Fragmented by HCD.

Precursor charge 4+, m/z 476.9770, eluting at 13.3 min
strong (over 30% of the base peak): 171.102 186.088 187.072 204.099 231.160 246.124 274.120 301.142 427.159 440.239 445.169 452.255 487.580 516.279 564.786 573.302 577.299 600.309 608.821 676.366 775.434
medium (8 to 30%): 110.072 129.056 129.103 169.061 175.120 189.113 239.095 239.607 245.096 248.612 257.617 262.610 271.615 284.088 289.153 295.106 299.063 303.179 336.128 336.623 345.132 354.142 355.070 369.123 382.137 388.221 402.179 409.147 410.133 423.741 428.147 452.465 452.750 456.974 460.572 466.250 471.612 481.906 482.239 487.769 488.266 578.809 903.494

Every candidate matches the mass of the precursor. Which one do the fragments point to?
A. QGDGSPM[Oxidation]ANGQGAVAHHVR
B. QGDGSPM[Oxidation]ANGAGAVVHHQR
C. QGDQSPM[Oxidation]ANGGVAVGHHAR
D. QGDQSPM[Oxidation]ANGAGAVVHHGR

The peptide is QGDGSPM[Oxidation]ANGAGAVVHHQR (B). Matches (b and y ions) = 9 for A, 18 for B, 9 for C and 7 for D.

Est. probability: 99%
Ion assignments: Imm-H 110.072, b2-NH3+ 169.061, y1+ 175.120, b2+ 186.088, int(PM[Oxidation]) 245.096, b3-NH3+ 284.088, y4++ 289.153, y2+ 303.179, y6++ 388.221, y7++ 423.741, b5-H2O+ 427.159, b5-NH3+ 428.147, y3+ 440.239, b5+ 445.169, y8++ 452.255, y14+++ 487.580, y9++ 487.769, y9++ isotope 488.266, y10++ 516.279, y11-NH3++ 564.786, y11++ 573.302, y4+ 577.299, y12-NH3++ 600.309, y12++ 608.821, y5+ 676.366, y6+ 775.434, y8+ 903.494